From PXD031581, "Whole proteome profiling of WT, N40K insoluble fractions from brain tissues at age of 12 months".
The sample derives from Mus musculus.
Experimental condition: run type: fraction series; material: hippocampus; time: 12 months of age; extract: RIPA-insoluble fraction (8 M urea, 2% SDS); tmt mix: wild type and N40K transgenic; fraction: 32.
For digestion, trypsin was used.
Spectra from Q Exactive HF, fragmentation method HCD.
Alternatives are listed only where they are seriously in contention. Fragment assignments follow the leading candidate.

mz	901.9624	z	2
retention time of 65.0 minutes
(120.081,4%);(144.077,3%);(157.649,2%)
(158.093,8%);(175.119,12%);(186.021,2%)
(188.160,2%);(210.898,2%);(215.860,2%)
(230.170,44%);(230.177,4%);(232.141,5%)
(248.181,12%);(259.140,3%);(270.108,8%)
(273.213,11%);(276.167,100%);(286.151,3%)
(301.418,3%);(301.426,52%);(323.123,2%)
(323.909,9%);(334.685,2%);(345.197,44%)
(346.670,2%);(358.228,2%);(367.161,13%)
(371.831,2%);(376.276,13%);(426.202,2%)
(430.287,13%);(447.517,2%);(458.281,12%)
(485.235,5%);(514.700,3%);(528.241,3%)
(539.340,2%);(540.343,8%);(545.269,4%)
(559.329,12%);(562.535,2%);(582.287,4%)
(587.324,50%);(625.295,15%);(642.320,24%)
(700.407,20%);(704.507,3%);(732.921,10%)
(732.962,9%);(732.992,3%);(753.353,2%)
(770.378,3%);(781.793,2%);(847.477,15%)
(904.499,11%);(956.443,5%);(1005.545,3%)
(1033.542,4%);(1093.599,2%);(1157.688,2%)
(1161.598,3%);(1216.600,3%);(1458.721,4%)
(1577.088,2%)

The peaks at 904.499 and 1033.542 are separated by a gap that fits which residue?
The separation is 129.043, consistent with glutamate (E) at residue mass 129.043.

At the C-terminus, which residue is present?
R (arginine).

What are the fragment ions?
175.119	y1+ +R
276.167	y2+ +T
545.269	y5+ +PGD
642.320	y6+ +P
770.378	y7+ +Q
956.443	y9+ +GE
1216.600	y11+ +LF
1458.721	y13+ +LE
345.197	b1+ +[TMT6plex]-D
458.281	b2+ +L
587.324	b3+ +E
700.407	b4+ +L
847.477	b5+ +F
904.499	b6+ +G
1033.542	b7+ +E
1161.598	b8+ +Q
158.093	y1-NH3+
259.140	y2-NH3+
528.241	y5-NH3+
625.295	y6-NH3+
753.353	y7-NH3+
430.287	a2+
559.329	a3+
1005.545	a7+
270.108	int. PGD
367.161	int. PPGD
120.081	immonium F
230.170	cleaved tag

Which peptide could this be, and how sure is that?
[TMT6plex]-DLELFGEQPPGDTR, probability 0.99

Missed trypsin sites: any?
Missed cleavages: none.